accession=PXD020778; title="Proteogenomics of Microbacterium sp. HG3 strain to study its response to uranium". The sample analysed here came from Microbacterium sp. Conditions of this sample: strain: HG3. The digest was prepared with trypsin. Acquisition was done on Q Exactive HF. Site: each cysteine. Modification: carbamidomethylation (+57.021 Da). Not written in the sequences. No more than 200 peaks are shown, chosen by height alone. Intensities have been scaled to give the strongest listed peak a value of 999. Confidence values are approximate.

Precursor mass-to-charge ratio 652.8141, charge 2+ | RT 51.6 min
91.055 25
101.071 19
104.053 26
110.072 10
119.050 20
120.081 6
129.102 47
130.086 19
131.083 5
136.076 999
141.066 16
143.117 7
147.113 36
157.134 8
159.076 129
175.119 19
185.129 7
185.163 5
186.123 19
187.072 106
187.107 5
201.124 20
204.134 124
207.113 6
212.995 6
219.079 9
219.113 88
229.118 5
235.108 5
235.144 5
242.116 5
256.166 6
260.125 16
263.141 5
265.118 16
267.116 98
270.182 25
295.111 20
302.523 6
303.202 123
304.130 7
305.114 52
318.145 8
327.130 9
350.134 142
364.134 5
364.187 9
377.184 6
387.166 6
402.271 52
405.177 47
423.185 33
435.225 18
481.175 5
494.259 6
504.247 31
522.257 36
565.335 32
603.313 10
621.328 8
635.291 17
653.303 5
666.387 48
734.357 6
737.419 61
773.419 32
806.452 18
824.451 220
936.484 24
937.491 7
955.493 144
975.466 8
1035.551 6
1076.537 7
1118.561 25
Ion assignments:
* 147.113 = y1 +K
* 204.134 = y2 +G
* 303.202 = y3 +V
* 402.271 = y4 +V
* 565.335 = y5 +Y
* 666.387 = y6 +T
* 737.419 = y7 +A
* 824.451 = y8 +S
* 955.493 = y9 +M
* 1118.561 = y10 +Y
* 187.072 = b2 +DA
* 350.134 = b3 +Y
* 481.175 = b4 +M
* 129.102 = y1-H2O
* 130.086 = y1-NH3
* 186.123 = y2-H2O
* 187.107 = y2-NH3
* 159.076 = a2
* 207.113 = int AY-CO
* 219.079 = int MS
* 235.108 = int AY
* 235.144 = int YV-CO
* 242.116 = int SAT-H2O
* 256.166 = int VVG
* 260.125 = int SAT
* 263.141 = int YV
* 265.118 = int TY
* 267.116 = int YM-CO
* 295.111 = int YM
* 364.187 = int TYV
* 423.185 = int SATY
* 435.225 = int ATYV
* 104.053 = Imm-M
* 136.076 = Imm-Y
Putative peptide: DAYMSATYVVGK (confident)
Formula: C58H89N13O19S
Calculated monoisotopic mass: 1303.6118 Da
Mass error: +1.4 ppm
Explained intensity: 80%
Bonds covered: 10 of 11
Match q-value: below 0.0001